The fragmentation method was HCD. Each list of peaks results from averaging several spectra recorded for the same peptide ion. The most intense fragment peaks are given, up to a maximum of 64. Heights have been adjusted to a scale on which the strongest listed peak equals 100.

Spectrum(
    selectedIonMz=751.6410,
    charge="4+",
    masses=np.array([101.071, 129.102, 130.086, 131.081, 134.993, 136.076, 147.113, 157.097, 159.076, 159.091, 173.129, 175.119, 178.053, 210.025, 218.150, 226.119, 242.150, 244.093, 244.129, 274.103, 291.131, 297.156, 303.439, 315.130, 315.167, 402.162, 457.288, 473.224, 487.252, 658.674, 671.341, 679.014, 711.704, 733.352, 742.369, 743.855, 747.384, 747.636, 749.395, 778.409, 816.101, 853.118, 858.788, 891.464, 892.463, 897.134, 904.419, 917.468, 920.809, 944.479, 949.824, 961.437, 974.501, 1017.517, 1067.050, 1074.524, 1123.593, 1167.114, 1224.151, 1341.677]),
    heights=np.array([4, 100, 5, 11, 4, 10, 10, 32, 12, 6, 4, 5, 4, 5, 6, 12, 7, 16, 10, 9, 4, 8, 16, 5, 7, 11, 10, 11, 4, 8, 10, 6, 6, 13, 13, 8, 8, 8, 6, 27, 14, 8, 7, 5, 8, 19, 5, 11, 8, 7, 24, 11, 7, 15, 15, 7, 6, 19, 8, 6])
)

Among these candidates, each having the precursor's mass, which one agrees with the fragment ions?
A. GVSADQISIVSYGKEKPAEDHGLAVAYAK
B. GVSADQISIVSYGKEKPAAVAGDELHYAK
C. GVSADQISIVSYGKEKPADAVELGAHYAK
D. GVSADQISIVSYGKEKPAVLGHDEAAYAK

GVSADQISIVSYGKEKPAVLGHDEAAYAK, labeled D. Matches among the b and y ions: 20 for A, 20 for B, 20 for C and 23 for D.

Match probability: 0.99
Annotated peaks:
129.102,a2
157.097,b2
778.409,y22(3+)
949.824,y27(3+)
1167.114,y22(2+)
897.134,y25(3+)
244.093,int(DQ)
1067.050,y20(2+)
1017.517,y19(2+)
816.101,y23(3+)
226.119,b3-H2O
159.076,int(SA)
131.081,int(SA-CO)
961.437,y9
402.162,int(SADQ)
244.129,b3
136.076,imm Y
671.341,b7
147.113,y1
274.103,int(SAD)
892.463,y17(2+)
920.809,y26(3+)
297.156,b4-H2O
747.384,precursor-NH3(4+)
747.636,precursor-NH3(4+)+i
242.150,int(QI)
315.167,b4
1074.524,y10
858.788,y24(3+)
1341.677,y13
711.704,y20(3+)
218.150,y2
1123.593,y21(2+)
749.395,y21(3+)
130.086,y1-NH3
315.130,int(ADQ)
904.419,y8
101.071,imm Q